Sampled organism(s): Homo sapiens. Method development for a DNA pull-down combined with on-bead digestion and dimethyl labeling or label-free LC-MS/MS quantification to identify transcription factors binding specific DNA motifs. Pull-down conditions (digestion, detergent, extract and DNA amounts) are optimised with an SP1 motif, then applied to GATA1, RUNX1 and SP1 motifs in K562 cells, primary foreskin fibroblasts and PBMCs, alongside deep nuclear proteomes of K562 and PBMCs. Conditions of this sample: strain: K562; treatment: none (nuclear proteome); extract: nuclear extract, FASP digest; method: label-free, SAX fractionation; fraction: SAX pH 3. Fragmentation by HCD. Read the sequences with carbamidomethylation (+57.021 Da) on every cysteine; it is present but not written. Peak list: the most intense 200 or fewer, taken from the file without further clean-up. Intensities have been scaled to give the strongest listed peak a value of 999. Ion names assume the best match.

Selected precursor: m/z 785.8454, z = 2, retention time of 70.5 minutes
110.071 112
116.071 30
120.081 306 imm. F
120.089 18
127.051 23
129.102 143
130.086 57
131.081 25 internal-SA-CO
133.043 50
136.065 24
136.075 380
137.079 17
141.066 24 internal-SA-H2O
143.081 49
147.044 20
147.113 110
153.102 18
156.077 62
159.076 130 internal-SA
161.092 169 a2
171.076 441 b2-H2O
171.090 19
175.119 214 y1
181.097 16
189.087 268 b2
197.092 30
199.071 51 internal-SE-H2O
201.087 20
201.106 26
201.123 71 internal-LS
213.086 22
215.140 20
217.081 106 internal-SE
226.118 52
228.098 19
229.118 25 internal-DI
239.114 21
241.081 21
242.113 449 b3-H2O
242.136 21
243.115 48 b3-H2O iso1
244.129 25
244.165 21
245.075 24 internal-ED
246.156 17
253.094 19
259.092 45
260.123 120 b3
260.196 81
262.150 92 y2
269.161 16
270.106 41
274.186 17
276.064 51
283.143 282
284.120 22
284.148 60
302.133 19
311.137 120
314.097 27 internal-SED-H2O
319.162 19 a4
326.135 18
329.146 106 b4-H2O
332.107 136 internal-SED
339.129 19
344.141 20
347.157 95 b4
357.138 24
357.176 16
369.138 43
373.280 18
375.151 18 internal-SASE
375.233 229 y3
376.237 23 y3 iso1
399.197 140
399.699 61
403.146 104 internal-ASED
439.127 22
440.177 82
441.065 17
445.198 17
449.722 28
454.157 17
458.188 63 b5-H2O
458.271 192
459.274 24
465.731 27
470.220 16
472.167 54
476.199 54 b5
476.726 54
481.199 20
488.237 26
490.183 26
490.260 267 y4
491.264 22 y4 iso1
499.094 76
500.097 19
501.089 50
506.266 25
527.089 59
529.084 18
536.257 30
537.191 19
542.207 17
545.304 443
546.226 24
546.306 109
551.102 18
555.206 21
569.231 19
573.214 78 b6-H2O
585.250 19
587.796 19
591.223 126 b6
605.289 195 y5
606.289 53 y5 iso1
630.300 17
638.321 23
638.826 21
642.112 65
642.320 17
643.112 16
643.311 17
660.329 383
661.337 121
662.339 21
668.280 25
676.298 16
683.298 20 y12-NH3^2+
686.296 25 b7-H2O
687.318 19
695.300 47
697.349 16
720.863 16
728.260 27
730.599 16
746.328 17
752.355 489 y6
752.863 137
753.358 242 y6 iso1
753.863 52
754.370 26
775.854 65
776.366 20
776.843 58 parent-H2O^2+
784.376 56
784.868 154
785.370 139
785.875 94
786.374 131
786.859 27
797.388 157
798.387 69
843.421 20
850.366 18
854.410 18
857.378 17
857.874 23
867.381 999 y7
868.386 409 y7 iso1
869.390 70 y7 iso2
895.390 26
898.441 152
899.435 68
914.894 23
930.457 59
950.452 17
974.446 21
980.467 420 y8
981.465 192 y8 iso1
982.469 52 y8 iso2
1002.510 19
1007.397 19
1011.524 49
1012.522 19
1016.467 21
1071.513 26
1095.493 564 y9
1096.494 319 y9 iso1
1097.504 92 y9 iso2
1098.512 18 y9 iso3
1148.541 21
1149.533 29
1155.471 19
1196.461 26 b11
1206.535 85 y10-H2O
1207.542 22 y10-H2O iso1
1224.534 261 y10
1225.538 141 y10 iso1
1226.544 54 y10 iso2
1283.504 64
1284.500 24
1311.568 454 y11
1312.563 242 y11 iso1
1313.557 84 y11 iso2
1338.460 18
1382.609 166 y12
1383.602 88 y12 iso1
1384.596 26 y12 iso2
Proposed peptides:
#1 TSASEDIDFDDLSR: 0.99
Modified residues: none; Mass error: -2.0 ppm; Cleavages seen: 12 of 13; Protein: IST1 homolog (IST1, P53990); Location: 342-355; Taxon: Homo sapiens